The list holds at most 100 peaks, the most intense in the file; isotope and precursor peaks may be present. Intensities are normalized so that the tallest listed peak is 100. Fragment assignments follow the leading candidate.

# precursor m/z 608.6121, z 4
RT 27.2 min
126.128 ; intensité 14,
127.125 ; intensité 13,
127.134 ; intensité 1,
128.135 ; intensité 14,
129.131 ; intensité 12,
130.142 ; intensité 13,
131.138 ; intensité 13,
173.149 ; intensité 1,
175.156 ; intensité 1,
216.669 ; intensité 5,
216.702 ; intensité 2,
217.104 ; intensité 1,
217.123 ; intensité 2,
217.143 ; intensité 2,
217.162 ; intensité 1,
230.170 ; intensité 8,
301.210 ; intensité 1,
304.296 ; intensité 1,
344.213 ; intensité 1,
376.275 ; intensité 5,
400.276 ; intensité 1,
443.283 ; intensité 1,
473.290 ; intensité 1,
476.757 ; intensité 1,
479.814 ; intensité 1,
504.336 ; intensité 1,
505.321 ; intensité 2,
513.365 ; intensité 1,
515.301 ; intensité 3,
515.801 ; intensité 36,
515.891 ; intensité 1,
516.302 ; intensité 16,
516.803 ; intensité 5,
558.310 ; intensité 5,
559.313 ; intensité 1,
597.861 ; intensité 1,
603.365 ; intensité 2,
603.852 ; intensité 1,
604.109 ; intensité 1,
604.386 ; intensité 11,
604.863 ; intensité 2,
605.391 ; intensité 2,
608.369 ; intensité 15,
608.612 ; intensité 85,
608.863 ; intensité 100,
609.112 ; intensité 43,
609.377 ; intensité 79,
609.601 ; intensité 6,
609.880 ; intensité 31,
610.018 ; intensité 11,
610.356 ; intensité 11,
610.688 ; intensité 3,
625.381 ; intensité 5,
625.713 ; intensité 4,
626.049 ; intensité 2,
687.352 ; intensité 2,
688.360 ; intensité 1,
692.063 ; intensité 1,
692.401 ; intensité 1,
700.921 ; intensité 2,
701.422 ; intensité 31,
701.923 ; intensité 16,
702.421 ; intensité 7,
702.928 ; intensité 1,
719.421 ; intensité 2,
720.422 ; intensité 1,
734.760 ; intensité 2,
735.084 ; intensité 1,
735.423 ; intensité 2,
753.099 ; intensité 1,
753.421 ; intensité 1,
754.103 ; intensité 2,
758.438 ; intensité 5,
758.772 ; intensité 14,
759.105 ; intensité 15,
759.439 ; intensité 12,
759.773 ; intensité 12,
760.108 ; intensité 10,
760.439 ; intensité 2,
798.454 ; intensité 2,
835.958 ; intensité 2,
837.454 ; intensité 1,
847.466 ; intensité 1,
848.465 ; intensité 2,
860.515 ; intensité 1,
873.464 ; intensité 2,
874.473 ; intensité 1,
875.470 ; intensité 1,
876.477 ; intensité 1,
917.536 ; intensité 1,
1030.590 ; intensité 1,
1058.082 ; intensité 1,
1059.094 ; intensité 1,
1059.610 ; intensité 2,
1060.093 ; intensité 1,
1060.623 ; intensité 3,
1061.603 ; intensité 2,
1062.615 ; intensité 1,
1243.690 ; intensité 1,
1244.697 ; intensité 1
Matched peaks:
376.275 y1
505.321 y2
604.386 y3
719.421 y4
848.465 y5
603.365 y6^2
701.422 y8^2
625.381 y10^3
344.213 b1
443.283 b2
558.310 b3
1030.590 b5
515.801 b5^2
604.863 b7-H2O^2
604.109 prec-H2O^4
608.612 prec^4
473.290 internal DK(+229.16)
798.454 internal PVK(+229.16)ED
230.170 cleaved tag
126.128 tag reporter
127.125 tag reporter
127.134 tag reporter
128.135 tag reporter
129.131 tag reporter
130.142 tag reporter
131.138 tag reporter
516.302 b5^2 iso1
516.803 b5^2 iso2
559.313 b3 iso1
605.391 y3 iso1
608.863 prec^4 iso1
609.112 prec^4 iso2
625.713 y10^3 iso1
626.049 y10^3 iso2
701.923 y8^2 iso1
702.421 y8^2 iso2
702.928 y8^2 iso3
720.422 y4 iso1
Top hit: (+229.16)-NVDK(+229.16)DPVK(+229.16)EDVEK(+229.16) - 99%
PTMs: a TMT 6/10/11-plex tag on the N-terminus, a TMT 6/10/11-plex tag on K4, a TMT 6/10/11-plex tag on K8 and a TMT 6/10/11-plex tag on K13; Molecular formula: C96[13C]16H187N21[15N]4O33; Error: +2.1 ppm; Share of listed intensity explained: 61%; Bond coverage: 10 of 12; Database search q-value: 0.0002; Order taken from the database: K4-D5, P6-V7

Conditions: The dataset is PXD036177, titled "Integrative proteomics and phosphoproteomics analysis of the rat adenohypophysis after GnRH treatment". The analysed material came from Rattus norvegicus. Sample details: material: adenohypophysis; multiplexed conditions: negative control and GnRH (gonadorelin) treated. Digestion: trypsin. Precursors were fragmented using HCD; instrument: Q Exactive HF.